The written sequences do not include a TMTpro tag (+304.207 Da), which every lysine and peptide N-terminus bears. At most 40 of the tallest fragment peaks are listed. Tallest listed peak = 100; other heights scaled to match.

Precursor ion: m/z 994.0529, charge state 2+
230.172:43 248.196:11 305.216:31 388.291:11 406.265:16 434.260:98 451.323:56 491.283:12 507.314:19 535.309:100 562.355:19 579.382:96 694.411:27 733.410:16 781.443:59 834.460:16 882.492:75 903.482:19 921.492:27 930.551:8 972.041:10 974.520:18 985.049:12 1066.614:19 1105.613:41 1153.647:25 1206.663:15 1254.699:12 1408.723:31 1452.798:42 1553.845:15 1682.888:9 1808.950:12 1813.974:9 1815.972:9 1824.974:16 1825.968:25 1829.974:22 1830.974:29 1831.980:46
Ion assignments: y1 451.32, y2 579.38, y3 694.41, y4 781.44, y5 882.49, y7 1066.61, y8 1153.65, y9 1254.70, y11 1452.80, y12 1553.85, b1 434.26, b2 535.31, b4 733.41, b5 834.46, b6 921.49, b8 1105.61, b9 1206.66, b11 1408.72, y2-NH3 562.36, b6-H2O 903.48, b7-H2O 974.52, a1 406.27, a2 507.31, precursor-H2O++ 985.05, whole tag 305.22
Proposed sequence: ETPTTSAITSDQK (99%)
PTMs: only the fixed ones | Elemental formula: C72[13C]14H145N17[15N]4O31 | Calculated monoisotopic mass: 1986.0766 Da | Error: +7.3 ppm | Intensity explained: 77% | Bond coverage: 10 of 12 | Source protein: Protein FAM234B (Fam234b, Q8BYI8) | Stretches of unproven order: P3-T4, A7-I8

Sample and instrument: Derived from Mus musculus. Sample details: run type: fraction series; material: cerebellum; fraction: 54. Protein cleavage by trypsin. Fragmentation by HCD; spectra measured on Orbitrap Exploris 480.